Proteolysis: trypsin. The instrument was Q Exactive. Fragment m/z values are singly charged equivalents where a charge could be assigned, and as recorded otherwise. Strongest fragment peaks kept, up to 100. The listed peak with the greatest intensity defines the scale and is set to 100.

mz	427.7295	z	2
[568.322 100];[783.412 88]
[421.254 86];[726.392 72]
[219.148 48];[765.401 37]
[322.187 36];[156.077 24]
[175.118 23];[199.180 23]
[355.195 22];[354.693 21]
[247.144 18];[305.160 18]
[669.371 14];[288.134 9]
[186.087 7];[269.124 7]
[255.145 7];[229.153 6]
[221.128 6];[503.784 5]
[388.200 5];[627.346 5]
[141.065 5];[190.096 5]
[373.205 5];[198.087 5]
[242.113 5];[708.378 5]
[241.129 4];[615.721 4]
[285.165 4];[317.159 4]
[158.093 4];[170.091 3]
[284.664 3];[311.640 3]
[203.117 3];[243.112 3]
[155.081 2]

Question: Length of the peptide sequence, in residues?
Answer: Length: 8 residues.

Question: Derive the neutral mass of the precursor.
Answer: The expression (m/z − 1.00728) × 2 evaluates to 853.444 Da.

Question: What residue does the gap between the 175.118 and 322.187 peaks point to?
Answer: A gap of 147.069 fits phenylalanine (F), residue mass 147.068.

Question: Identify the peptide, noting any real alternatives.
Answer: AGGTFVFR (very high)

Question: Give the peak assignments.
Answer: a3 158.093, y1 175.118, b3 186.087, internal FV-CO 219.148, internal FV 247.144, b4-H2O 269.124, y4++ 284.664, y2-NH3 305.160, y2 322.187, y6-H2O++ 354.693, y3 421.254, y4 568.322, y5 669.371, y6-H2O 708.378, y6 726.392, y7-H2O 765.401, y7 783.412

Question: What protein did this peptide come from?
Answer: Serine/threonine-protein kinase/endoribonuclease IRE2 (ERN2, Q76MJ5), residues 530 to 537.

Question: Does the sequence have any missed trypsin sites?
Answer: No missed sites.

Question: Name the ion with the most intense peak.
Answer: Assignment for m/z 568.322: y4, i.e. the last 4 residues (FVFR), charge 1+.

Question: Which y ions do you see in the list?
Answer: y1, y2, y3, y4, y5, y6 and y7.